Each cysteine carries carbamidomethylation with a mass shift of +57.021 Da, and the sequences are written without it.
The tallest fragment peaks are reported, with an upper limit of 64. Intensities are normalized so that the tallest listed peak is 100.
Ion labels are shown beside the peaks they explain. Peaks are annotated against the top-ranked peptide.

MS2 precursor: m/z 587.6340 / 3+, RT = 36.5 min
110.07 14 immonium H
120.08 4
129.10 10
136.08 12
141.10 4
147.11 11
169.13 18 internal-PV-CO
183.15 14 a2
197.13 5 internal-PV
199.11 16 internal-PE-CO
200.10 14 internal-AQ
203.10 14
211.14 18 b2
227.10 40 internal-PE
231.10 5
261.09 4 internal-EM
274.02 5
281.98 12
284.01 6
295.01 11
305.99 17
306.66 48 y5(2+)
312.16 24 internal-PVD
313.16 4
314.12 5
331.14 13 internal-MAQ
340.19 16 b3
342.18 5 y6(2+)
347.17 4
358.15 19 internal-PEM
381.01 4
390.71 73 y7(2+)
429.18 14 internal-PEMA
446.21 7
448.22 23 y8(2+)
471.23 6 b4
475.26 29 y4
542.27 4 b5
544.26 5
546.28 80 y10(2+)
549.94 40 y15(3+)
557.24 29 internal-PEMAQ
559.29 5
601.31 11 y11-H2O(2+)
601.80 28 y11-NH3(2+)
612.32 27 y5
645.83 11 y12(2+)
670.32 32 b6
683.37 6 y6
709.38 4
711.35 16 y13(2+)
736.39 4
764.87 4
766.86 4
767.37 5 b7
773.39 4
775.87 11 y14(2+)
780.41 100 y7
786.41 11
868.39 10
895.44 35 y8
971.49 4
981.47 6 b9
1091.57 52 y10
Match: LPEMAQPVDPAHNVSR [0.99]
Precursor mass error: +7.2 ppm
Share of listed intensity explained: 83%
Backbone bonds with an ion: 12 of 15
Protein's organism: Homo sapiens

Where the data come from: Sample: Homo sapiens. The digestion used trypsin. Dissociation method: HCD.